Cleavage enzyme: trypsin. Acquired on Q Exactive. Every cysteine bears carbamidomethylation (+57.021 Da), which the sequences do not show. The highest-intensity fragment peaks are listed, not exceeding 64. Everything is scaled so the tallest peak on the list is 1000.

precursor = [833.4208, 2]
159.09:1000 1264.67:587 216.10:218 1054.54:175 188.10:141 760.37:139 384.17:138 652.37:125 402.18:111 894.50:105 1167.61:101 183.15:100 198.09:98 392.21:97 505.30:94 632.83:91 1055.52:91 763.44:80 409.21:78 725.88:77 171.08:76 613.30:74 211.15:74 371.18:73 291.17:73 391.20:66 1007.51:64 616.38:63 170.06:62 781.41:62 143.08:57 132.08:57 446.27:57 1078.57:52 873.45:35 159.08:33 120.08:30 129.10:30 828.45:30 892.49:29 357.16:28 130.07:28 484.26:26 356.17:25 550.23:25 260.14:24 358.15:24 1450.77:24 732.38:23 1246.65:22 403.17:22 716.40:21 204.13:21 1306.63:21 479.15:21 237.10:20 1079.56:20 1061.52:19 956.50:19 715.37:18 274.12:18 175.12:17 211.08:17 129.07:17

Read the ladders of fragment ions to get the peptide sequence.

With a charge of 2+, the precursor at m/z 833.4208 amounts to 1664.827 Da as a neutral molecule.

The y series goes from the C-terminus, and its starting value is water plus a proton (19.018):
y2 204.13: +185.11 = possibly G + K
y3 291.17: +87.04 = S
y4 392.21: +101.04 = T
y5 505.30: +113.09 = L/I
y6 652.37: +147.07 = F
y7 781.41: +129.04 = E
y8 894.50: +113.09 = L/I
y9 1054.54: +160.04 = C(+57.02)
y10 1167.61: +113.07 = L/I
y11 1264.67: +97.06 = P
y12 1450.77: +186.10 = W
From the final y ion to the whole peptide (MH+): 215.06 = a stretch of undetermined residues

b-ion ladder, read starting at the N-terminus, from a single proton (1.007):
b2 216.10: +215.09 = possibly N + T, or Q + S
b3 402.18: +186.08 = W

That gives [215.09 Da]WPLCLEFLTS[185.11 Da]; these steps do not settle the rest. Each L may be isoleucine.

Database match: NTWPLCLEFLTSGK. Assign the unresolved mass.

Gap 215.09 -> NT (215.091)
Gap 185.11 -> GK (185.116)
The peptide's calculated mass is 1664.823 Da.

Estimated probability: 0.99
Matched peaks: imm W = 159.09, y11 = 1264.67, b2 = 216.10, y9 = 1054.54, a2 = 188.10, internal-PLCLEF = 760.37, b3-H2O = 384.17, y6 = 652.37, b3 = 402.18, y8 = 894.50, y10 = 1167.61, internal-PL-CO = 183.15, b2-H2O = 198.09, y4 = 392.21, y5 = 505.30, y11++ = 632.83, y12++ = 725.88, internal-PLCLE = 613.30, internal-PL = 211.15, internal-PLC = 371.18, y3 = 291.17, y7 = 781.41, imm F = 120.08, y1-H2O = 129.10, internal-PLCL = 484.26, internal-CLEF = 550.23, y12 = 1450.77, y11-H2O = 1246.65, y2 = 204.13, internal-LC = 274.12